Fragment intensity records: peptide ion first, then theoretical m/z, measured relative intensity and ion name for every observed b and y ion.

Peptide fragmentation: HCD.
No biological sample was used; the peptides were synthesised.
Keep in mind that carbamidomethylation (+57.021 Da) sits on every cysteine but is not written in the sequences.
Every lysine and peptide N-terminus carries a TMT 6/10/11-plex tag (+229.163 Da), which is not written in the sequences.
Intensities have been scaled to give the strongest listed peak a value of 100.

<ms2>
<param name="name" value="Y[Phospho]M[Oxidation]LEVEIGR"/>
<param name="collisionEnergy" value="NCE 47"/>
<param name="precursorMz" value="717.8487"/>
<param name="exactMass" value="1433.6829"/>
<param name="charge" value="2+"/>
<masses>175.119 232.140 345.224 473.200 474.267 573.336 620.235 702.378 733.319 815.462 862.362</masses>
<heights>100 41 88 53 22 42 10 13 7 13 9</heights>
<ion>"y1" "y2" "y3" "b1" "y4" "y5" "b2" "y6" "b3" "y7" "b4"</ion>
</ms2>

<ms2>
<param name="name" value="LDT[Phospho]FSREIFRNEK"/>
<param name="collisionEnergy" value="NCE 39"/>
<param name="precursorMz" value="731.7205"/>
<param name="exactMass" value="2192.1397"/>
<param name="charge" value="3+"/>
<masses>343.254 376.276 388.235 458.281 461.769 505.318 518.311 582.832 619.361 660.883 777.933 868.440 922.531 1035.615 1164.657</masses>
<heights>66 100 4 79 7 21 26 11 27 6 20 11 5 4 6</heights>
<ion>"b1" "y1" "y4^2+" "b2" "y5^2+" "y2" "y6^2+" "y7^2+" "y3" "y8^2+" "y10^2+" "y11^2+" "y5" "y6" "y7"</ion>
</ms2>

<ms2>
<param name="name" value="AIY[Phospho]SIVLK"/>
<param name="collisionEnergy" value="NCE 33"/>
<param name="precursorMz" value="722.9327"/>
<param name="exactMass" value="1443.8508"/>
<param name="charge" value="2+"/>
<masses>301.207 376.276 414.291 489.360 572.833 588.428 657.321 701.512 744.353 788.544 857.437 956.506 1031.574 1069.590 1144.658</masses>
<heights>88 100 47 72 4 40 18 13 17 20 29 46 23 30 37</heights>
<ion>"b1" "y1" "b2" "y2" "y7^2+" "y3" "b3" "y4" "b4" "y5" "b5" "b6" "y6" "b7" "y7"</ion>
</ms2>

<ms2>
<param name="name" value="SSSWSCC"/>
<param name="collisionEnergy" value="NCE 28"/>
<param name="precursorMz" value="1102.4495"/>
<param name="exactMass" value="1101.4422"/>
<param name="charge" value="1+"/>
<masses>317.202 339.079 404.234 426.111 491.266 677.346 764.378 924.408</masses>
<heights>28 16 32 8 89 100 86 69</heights>
<ion>"b1" "y2" "b2" "y3" "b3" "b4" "b5" "b6"</ion>
</ms2>

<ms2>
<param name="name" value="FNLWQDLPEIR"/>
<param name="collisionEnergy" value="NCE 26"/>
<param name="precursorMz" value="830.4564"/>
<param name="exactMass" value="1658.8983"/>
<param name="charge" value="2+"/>
<masses>175.119 288.203 377.239 491.282 514.298 604.366 627.382 742.409 790.445 870.468 918.503 1033.530 1056.547 1146.615 1169.631 1283.674 1372.710 1485.794</masses>
<heights>12 37 10 7 12 11 100 4 8 5 5 85 9 17 3 8 19 5</heights>
<ion>"y1" "y2" "b1" "b2" "y4" "b3" "y5" "y6" "b4" "y7" "b5" "b6" "y8" "b7" "y9" "y10" "b9" "b10"</ion>
</ms2>

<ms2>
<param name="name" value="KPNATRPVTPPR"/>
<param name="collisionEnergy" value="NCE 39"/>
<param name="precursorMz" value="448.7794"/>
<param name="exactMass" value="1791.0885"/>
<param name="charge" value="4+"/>
<masses>175.119 185.116 235.640 272.172 294.218 333.700 369.224 376.241 399.766 402.563 408.592 411.751 435.284 441.615 462.275 470.272 475.298 485.808 497.793 507.649 540.000 554.815 563.858 569.341 587.428 603.341 612.385 666.393 712.443</masses>
<heights>48 3 1 14 76 6 61 42 38 3 6 4 48 27 4 58 49 30 8 3 14 15 4 20 13 100 8 94 3</heights>
<ion>"y1" "y3^2+" "y4^2+" "y2" "b1^2+" "y6^2+" "y3" "b6^3+" "b3^2+" "y11^3+" "b7^3+" "y7^2+" "b4^2+" "b8^3+" "y8^2+" "y4" "b9^3+" "b5^2+" "y9^2+" "b10^3+" "b11^3+" "y10^2+" "b6^2+" "y5" "b1" "y11^2+" "b7^2+" "y6" "b9^2+"</ion>
</ms2>

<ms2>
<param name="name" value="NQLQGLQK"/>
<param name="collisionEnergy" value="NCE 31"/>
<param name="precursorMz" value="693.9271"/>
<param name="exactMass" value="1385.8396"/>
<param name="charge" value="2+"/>
<masses>344.213 376.276 472.272 504.334 585.356 617.418 674.440 713.414 770.436 802.498 883.520 915.582 1011.578 1043.641</masses>
<heights>49 75 91 42 79 18 100 86 32 71 47 68 45 38</heights>
<ion>"b1" "y1" "b2" "y2" "b3" "y3" "y4" "b4" "b5" "y5" "b6" "y6" "b7" "y7"</ion>
</ms2>

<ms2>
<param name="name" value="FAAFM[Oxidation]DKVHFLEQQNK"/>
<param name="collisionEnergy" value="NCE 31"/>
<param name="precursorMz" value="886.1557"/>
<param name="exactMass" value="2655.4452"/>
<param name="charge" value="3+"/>
<masses>376.276 761.418 834.952 988.562 1135.631</masses>
<heights>100 50 50 50 50</heights>
<ion>"y1" "b9^2+" "b10^2+" "y6" "y7"</ion>
</ms2>

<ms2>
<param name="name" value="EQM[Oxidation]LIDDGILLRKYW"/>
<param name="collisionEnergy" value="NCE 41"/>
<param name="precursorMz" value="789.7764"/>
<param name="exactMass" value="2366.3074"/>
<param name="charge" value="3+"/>
<masses>205.097 359.213 368.160 441.263 487.271 497.805 554.347 610.889 634.307 639.400 696.914 725.418 747.391 754.427 810.969 860.475 867.511 881.519 994.604 1107.688 1147.550 1277.793 1392.820 1507.847</masses>
<heights>6 54 4 2 41 4 4 3 11 100 39 21 7 4 5 3 3 5 2 3 2 5 2 2</heights>
<ion>"y1" "b1" "y2" "y4^2+" "b2" "y5^2+" "y6^2+" "y7^2+" "b3" "y8^2+" "y9^2+" "y3" "b4" "y10^2+" "y11^2+" "b5" "y12^2+" "y4" "y5" "y6" "b8" "y8" "y9" "y10"</ion>
</ms2>